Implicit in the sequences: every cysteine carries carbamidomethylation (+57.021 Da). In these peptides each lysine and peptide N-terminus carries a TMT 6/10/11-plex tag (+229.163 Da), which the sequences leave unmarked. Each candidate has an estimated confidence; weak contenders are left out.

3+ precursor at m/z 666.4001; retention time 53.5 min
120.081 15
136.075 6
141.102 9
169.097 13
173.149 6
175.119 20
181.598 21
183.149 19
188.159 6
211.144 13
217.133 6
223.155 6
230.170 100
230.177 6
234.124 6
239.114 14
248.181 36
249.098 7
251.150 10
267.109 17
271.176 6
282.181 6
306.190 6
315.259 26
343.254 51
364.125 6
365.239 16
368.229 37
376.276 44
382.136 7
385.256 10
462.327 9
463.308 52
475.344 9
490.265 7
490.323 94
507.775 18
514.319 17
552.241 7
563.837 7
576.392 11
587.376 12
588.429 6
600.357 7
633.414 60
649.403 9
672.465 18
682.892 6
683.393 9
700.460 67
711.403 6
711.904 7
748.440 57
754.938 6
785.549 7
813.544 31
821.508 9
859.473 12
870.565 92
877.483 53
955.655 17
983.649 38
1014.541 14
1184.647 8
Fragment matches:
376.276,y1
463.308,y2
576.392,y3
633.414,y4
748.440,y5
877.483,y6
1014.541,y7
507.775,y7(2+)
1184.647,y9
343.254,b1
490.323,b2
587.376,b3
700.460,b4
813.544,b5
870.565,b6
983.649,b7
682.892,b10(2+)
711.403,b11(2+)
223.155,y2-H2O(2+)
859.473,y6-H2O
315.259,a1
462.327,a2
672.465,a4
785.549,a5
955.655,a7
183.149,int. PL-CO
211.144,int. PL
239.114,int. HE-CO
249.098,int. HE-H2O
251.150,int. LH
267.109,int. HE
364.125,int. HED-H2O
382.136,int. HED
120.081,F immonium
230.170,cleaved tag
683.393,b10(2+)+i
711.904,b11(2+)+i
First choice: IFPLLGLHEDGLSK [99%]
Chemical formula: C88[13C]8H155N19[15N]2O24
Bond coverage: 13 of 13

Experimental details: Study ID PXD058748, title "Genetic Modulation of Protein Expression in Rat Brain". Species: Rattus norvegicus. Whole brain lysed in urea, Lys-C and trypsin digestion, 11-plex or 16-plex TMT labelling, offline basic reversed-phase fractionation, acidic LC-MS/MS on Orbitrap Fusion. The sample: material: whole brain. Cleaved with trypsin. Spectra from Orbitrap Fusion, fragmentation method HCD.